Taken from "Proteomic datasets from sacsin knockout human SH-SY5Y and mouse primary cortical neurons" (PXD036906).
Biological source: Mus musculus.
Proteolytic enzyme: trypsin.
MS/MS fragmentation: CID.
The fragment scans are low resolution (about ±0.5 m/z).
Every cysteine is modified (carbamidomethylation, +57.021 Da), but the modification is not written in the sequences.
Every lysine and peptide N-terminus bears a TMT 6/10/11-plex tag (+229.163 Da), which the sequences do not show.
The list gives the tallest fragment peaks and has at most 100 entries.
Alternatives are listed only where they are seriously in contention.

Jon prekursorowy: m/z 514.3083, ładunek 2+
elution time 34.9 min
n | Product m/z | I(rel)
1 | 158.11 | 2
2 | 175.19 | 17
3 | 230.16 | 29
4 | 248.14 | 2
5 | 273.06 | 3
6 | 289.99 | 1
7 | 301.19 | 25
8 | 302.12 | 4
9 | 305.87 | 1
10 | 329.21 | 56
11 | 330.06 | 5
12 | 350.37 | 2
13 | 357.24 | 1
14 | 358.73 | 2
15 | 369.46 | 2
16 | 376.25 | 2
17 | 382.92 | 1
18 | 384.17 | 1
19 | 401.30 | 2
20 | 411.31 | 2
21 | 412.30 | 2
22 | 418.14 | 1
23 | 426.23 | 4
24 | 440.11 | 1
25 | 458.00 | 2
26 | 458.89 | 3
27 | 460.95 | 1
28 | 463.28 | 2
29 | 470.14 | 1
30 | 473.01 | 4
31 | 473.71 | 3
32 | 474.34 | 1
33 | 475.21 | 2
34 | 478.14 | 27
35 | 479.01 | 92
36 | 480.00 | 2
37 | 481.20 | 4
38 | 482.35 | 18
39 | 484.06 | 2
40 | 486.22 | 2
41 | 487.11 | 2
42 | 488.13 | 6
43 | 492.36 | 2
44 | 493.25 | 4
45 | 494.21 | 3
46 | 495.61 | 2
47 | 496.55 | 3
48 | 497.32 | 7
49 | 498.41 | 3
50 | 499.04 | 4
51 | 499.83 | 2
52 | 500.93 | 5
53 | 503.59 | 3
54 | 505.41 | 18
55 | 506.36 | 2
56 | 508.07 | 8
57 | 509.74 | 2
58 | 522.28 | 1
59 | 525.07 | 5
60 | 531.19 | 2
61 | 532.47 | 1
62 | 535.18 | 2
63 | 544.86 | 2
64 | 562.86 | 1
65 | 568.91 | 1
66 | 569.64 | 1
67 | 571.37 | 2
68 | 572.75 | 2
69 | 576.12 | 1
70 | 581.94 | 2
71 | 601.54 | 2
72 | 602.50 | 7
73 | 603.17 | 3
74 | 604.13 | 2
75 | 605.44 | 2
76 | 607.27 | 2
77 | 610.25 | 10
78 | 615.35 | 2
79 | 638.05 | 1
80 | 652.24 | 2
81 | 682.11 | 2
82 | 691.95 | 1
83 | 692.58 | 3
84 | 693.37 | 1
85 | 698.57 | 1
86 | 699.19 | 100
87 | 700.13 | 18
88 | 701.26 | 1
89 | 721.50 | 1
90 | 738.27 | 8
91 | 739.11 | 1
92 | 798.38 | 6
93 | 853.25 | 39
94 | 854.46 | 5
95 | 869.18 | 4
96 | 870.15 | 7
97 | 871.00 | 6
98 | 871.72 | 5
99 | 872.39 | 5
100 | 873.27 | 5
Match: VPALQDR (prob. 0.95)
Modified residues: only the fixed ones
Chemical formula: C42[13C]4H79N12[15N]O13
Calculated monoisotopic mass: 1026.6025 Da
Precursor mass error: -0.4 ppm
Share of listed intensity explained: 44%
Bonds covered: 6 of 6
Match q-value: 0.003
Protein: SHC-transforming protein 3 (Shc3, Q61120)
Protein's organism: Mus musculus
Neutral mass: 1026.602 Da
Order not fixed by the main ion series: none
Annotation: 175.19 is y1, 273.06 is y2-NH3, 301.19 is a1, 329.21 is b1, 426.23 is b2, 497.32 is b3, 505.41 is precursor-H2O 2+, 610.25 is b4, 699.19 is y6, 700.13 is y6 13C, 738.27 is b5, 739.11 is b5 13C, 853.25 is b6